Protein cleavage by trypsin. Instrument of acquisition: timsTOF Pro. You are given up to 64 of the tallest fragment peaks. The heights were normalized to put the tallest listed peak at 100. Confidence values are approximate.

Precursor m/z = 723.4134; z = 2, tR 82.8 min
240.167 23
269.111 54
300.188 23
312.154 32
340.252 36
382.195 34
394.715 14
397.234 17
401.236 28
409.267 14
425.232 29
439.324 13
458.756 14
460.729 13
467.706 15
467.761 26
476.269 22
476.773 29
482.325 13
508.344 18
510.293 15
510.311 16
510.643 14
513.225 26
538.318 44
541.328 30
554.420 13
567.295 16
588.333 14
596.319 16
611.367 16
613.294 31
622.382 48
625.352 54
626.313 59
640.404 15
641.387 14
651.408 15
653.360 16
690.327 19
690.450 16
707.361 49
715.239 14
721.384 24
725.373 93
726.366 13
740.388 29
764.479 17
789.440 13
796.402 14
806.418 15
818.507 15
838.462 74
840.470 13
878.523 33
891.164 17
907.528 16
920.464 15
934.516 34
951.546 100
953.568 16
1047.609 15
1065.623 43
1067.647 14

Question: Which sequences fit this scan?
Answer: LIIVSNPVDILSY
Probability: 99%

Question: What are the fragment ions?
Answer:
269.111 → y2+
382.195 → y3+
806.418 → y7+
920.464 → y8+
340.252 → b3+
439.324 → b4+
640.404 → b6+
951.546 → b9+
508.344 → b5-H2O+
622.382 → b6-H2O+
818.507 → b8-H2O+
934.516 → b9-NH3+
1047.609 → b10-NH3+
300.188 → int IVS
312.154 → int PVD
538.318 → int PVDIL
625.352 → int PVDILS

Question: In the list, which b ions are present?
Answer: b3, b4, b6 and b9.

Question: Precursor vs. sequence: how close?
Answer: With a calculated m/z of 723.4161, the error comes to -3.8 ppm.